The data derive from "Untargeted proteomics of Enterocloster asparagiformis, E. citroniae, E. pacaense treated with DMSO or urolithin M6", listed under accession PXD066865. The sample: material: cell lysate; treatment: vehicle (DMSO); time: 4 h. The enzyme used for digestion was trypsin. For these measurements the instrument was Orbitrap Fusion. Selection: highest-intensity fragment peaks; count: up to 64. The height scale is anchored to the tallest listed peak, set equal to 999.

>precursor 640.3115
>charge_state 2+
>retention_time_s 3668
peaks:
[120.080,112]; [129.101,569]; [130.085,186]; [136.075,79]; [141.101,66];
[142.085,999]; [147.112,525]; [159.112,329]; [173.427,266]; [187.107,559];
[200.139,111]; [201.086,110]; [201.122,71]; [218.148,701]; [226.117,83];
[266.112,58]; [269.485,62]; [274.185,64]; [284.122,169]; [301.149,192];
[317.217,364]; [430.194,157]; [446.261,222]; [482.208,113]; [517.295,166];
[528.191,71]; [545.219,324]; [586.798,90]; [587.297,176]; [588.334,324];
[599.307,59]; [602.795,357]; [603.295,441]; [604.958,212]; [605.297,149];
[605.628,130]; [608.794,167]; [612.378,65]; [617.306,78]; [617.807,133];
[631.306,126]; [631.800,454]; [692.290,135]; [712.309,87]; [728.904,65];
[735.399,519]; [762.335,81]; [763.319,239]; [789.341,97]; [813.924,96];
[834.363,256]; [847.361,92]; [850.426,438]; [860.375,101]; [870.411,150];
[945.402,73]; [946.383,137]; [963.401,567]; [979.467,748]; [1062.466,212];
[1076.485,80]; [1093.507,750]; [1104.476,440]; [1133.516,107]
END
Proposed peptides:
1. K(cm)NEDFAAEVAK, 0.75
2. another sequence or form, 0.25
Neutral mass: 1278.608 Da
Labelled peaks: [(147.112, "y1+"), (218.148, "y2+"), (317.217, "y3+"), (446.261, "y4+"), (517.295, "y5+"), (588.334, "y6+"), (735.399, "y7+"), (850.426, "y8+"), (979.467, "y9+"), (1093.507, "y10+"), (301.149, "b2+"), (430.194, "b3+"), (545.219, "b4+"), (692.290, "b5+"), (763.319, "b6+"), (834.363, "b7+"), (963.401, "b8+"), (482.208, "b8++"), (1062.466, "b9+"), (1133.516, "b10+"), (129.101, "y1-H2O+"), (130.085, "y1-NH3+"), (200.139, "y2-H2O+"), (201.122, "y2-NH3+"), (1076.485, "y10-NH3+"), (284.122, "b2-NH3+"), (528.191, "b4-NH3+"), (945.402, "b8-H2O+"), (946.383, "b8-NH3+"), (159.112, "a1+"), (631.306, "p-H2O++"), (631.800, "p-NH3++"), (201.086, "internal AE"), (120.080, "Imm-F")]